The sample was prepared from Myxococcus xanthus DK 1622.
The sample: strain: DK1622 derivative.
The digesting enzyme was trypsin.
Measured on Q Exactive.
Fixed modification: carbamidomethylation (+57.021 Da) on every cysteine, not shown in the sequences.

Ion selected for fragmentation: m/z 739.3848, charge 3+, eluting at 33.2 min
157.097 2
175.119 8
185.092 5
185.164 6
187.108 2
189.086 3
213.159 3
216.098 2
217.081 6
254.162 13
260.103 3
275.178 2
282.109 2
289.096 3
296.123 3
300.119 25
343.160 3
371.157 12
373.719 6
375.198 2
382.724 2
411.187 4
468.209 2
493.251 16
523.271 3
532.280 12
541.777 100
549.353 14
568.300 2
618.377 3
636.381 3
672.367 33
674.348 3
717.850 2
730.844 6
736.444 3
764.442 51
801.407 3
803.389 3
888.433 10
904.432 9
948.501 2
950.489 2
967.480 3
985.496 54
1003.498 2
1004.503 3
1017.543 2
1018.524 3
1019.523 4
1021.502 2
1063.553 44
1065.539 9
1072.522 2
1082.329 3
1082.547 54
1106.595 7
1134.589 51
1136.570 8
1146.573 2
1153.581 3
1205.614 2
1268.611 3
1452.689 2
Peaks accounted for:
y1 +R: 175.119
y3 +AE: 375.198
y6 +PTV: 672.367
y7 +E: 801.407
y8 +S: 888.433
y9 +P: 985.496
y9++: 493.251
y10 +P: 1082.547
y10++: 541.777
y11 +A: 1153.581
y12 +D: 1268.611
y14 +PS: 1452.689
b2 +PR: 254.162
b5 +PVV: 549.353
b5++: 275.178
b6 +S: 636.381
b7 +Q: 764.442
b7++: 382.724
b10 +PSD: 1063.553
b10++: 532.280
b11 +A: 1134.589
y9-H2O: 967.480
y14-H2O++: 717.850
b6-H2O: 618.377
b7-H2O++: 373.719
b10-H2O++: 523.271
a7: 736.444
a11: 1106.595
int(PS-CO): 157.097
int(PS): 185.092
int(VS): 187.108
int(SE-CO): 189.086
int(SQ): 216.098
int(SE): 217.081
int(PSD-H2O): 282.109
int(PSD): 300.119
int(PSDA): 371.157
int(PPSE): 411.187
int(PSDAP): 468.209
Best hit: PRPVVSQPSDAPPSEPTVAER
Conf.: 0.99
Molecular formula: C95H154N28O33
Intensity explained: 86%
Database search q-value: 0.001